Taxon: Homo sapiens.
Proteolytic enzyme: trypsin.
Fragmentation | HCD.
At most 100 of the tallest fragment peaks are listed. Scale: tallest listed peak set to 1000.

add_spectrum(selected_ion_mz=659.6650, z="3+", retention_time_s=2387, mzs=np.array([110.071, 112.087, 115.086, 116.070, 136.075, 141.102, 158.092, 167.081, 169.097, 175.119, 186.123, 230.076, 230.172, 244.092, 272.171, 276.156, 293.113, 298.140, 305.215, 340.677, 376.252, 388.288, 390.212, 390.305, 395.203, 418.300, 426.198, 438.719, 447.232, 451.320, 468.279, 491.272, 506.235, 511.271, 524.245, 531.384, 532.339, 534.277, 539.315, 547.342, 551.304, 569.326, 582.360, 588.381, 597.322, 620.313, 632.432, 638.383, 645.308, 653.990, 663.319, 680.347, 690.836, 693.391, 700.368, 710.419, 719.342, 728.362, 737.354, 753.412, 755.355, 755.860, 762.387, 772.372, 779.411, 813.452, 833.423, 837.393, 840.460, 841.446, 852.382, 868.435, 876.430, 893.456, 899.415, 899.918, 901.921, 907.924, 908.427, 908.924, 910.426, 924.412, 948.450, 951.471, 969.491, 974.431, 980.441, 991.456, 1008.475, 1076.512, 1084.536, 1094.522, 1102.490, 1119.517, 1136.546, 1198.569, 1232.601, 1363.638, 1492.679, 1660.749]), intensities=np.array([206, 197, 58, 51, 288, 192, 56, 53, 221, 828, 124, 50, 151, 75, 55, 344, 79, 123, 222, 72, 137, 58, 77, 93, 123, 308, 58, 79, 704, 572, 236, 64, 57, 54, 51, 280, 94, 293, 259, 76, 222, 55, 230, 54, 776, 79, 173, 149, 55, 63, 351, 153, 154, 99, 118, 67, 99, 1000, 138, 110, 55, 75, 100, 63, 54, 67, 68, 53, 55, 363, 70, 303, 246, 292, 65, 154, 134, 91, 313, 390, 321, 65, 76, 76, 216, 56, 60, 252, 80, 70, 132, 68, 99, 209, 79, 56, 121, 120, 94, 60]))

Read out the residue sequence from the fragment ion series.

A neutral mass of 1975.973 Da follows from the precursor at m/z 659.6650 with charge 3+.

y series (read from the C-terminus; start 19.018, water plus a proton):
y1 175.119: +156.101 = R
y? 551.304: +376.185 = unidentified residues
y? 680.347: +129.043 = E
y? 779.411: +99.064 = V
y? 893.456: +114.045 = N
y? 1008.475: +115.019 = D
y? 1136.546: +128.071 = Q
From the last y ion up to MH+: 840.43 = unidentified residues

b series, read from the N-terminus, beginning at a proton (1.007):
b1 468.279: +467.272 = Y with the terminal +304.21
b2 597.322: +129.043 = E
b3 728.362: +131.040 = M
b4 841.446: +113.084 = L/I
b5 969.491: +128.045 = Q
b6 1084.536: +115.045 = D
b7 1198.569: +114.033 = N

What the steps support is (+304.21)-YEMLQDNVE<376.185>R; they leave the rest open. Any L could be I.

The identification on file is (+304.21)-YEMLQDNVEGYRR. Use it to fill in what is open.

376.185: GYR, 376.186 by calculation
Total: 1975.975 Da calculated, 1975.973 Da from the precursor.

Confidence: confident, 99%
Matched peaks:
728.362	b3
175.119	y1
597.322	b2
447.232	y7++
841.446	b4
663.319	y5-NH3
276.156	y4++
534.277	y4-NH3
893.456	y7
136.075	Y immonium
991.456	y8-NH3
876.430	y7-NH3
468.279	b1
305.215	tag ion
551.304	y4
969.491	b5
1119.517	y9-NH3
112.087	R-NH3 immonium
690.836	y11++
680.347	y5
1084.536	b6
1232.601	y10-NH3
1363.638	y11-NH3
700.368	a3
762.387	y6-NH3
1492.679	y12-NH3
1008.475	y8
1136.546	y9
438.719	y7-NH3++
390.212	y6++
244.092	QD internal
755.860	y12++ 13C
340.677	y5++
813.452	a4
653.990	parent-NH3+++
506.235	EGYR internal
1198.569	b7
158.092	y1-NH3
569.326	a2
755.355	y12++
779.411	y6
230.076	DN internal